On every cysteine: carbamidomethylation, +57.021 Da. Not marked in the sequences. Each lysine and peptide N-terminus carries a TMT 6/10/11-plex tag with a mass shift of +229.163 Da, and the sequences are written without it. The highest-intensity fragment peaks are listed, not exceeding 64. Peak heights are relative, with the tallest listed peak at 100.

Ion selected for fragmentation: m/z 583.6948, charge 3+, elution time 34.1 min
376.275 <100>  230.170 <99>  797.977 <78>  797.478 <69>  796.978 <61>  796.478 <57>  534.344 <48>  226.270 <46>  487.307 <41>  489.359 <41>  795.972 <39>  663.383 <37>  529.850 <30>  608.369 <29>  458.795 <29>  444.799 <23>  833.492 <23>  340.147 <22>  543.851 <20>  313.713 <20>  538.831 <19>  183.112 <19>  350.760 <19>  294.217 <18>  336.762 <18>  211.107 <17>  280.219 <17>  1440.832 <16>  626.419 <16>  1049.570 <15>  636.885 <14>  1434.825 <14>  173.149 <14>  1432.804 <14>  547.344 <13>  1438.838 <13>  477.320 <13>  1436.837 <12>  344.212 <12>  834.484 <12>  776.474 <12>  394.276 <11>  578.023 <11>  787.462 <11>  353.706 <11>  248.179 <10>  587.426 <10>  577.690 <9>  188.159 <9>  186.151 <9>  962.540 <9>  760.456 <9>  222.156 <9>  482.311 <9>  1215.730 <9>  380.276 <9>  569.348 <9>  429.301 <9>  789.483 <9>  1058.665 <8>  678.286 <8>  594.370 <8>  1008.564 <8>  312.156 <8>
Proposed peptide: KLSEGLEGTK [almost certain]
PTMs: only the fixed ones
Chemical formula: C69[13C]12H140N15[15N]3O23
Precursor mass error: -1.5 ppm
Explained intensity: 40%
Backbone bonds with an ion: 9 of 9
Species: Homo sapiens
Fragment ions: 376.275 is y1; 230.170 is tag ion; 534.344 is y3; 487.307 is b5^2+; 663.383 is y4; 608.369 is b7^2+; 458.795 is b4^2+; 833.492 is y6; 543.851 is b6^2+; 350.760 is b2^2+; 294.217 is b1^2+; 1049.570 is y8; 636.885 is b8^2+; 477.320 is y2; 776.474 is y5; 394.276 is b3^2+; 578.023 is parent-NH3^3+; 587.426 is b1; 577.690 is parent-H2O^3+; 962.540 is y7; 1215.730 is b7

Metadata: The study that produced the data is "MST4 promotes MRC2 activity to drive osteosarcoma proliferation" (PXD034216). Species of origin: Homo sapiens. The sample: strain: SaOS-2; material: osteosarcoma cells; tmt mix: MST4 overexpression and empty vector control, three replicates each. Digest: trypsin. Acquisition: HCD on Orbitrap Fusion.